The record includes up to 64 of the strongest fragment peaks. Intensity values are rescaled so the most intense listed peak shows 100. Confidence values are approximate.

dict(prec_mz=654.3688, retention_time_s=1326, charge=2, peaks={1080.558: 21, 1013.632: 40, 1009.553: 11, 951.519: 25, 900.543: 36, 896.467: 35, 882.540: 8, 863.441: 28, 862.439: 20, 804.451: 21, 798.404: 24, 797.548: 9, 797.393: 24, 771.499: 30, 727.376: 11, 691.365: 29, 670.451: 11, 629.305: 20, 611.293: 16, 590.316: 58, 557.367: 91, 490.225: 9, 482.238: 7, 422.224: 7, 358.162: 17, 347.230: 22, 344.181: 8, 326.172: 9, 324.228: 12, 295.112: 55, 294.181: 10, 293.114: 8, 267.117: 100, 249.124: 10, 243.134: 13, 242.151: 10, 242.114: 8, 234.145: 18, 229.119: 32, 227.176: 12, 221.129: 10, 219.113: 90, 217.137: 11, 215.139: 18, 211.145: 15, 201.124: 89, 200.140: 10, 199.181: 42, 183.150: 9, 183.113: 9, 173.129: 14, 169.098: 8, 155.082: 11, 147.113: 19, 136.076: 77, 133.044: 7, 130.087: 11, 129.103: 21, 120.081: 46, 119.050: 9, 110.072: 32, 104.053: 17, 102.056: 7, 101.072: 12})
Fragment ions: 147.113: y1; 234.145: y2; 347.230: y3; 557.367: y5; 670.451: y6; 771.499: y7; 900.543: y8; 1013.632: y9; 295.112: b2; 129.103: y1-H2O; 130.087: y1-NH3; 267.117: a2; 324.228: int. IPI; 326.172: int. IET-H2O; 344.181: int. IET; 102.056: E immonium; 104.053: M immonium; 136.076: Y immonium
Best candidate: YMIETIPILSK 0.99
Elemental formula: C61H102N12O17S; Share of listed intensity explained: 38%; Bonds covered: 8 of 10; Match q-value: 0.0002; Protein's organism: Plasmodium falciparum; Precursor neutral mass: 1306.723 Da; Order taken from the database: Y1-M2, P7-I8

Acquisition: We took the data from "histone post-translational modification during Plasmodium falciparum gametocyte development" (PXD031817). Sample source (organism): Plasmodium falciparum 3D7. Recorded for this sample: strain: 3D7; material: gametocytes; extract: acid-extracted histones, in-gel digest. The peptides result from digestion with trypsin. MS instrument: Q Exactive Plus.